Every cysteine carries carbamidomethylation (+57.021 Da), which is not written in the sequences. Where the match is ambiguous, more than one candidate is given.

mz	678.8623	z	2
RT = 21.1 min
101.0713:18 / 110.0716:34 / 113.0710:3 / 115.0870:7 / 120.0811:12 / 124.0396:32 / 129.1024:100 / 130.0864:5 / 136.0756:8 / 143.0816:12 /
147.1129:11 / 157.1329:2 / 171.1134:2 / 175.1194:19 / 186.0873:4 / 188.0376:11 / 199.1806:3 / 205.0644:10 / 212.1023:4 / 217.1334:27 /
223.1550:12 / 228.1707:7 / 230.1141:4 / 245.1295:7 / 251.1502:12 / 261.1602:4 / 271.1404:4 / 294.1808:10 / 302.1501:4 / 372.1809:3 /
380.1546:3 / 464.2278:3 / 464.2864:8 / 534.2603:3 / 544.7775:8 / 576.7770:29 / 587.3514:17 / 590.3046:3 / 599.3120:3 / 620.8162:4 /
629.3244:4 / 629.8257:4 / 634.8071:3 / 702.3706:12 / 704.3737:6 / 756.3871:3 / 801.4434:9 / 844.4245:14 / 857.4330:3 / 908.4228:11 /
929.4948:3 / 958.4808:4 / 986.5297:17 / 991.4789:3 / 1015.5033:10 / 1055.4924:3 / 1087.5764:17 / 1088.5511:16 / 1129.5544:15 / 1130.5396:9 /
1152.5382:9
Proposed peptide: VKNGTTYEGIFK
Conf.: firm
Modified residues: none
Chemical formula: C62H97N15O19
Mass error: +1.1 ppm
Matched intensity: 32%
Bond coverage: 9 of 11
Protein match: Ataxin-2-like protein (ATXN2L, Q8WWM7)
Location: 139-150
Species: Homo sapiens
Observed mass: 1355.710 Da
Order not fixed by the main ion series: Y7-E8, G9-I10
Assigned peaks: imm F at 120.0811; y1-H2O at 129.1024; y1-NH3 at 130.0864; imm Y at 136.0756; y1 at 147.1129; b2 at 228.1707; y2 at 294.1808; y4 at 464.2864; y11-NH3++ at 620.8162; y11++ at 629.3244; y11++ isotope at 629.8257; y6 at 756.3871; y7 at 857.4330; y8 at 958.4808; y9 at 1015.5033; y10 at 1129.5544

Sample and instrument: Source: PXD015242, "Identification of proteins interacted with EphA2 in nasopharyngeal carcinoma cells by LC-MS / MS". Source species: Homo sapiens. Sample conditions: strain: 5-8F nasopharyngeal carcinoma cell line; material: cell lysate; health: nasopharyngeal carcinoma; extract: anti-EphA2 co-immunoprecipitate, SDS-PAGE in-gel tryptic digest. Proteins were subjected to digestion with trypsin. Mass spectrometer Q Exactive, fragmentation HCD.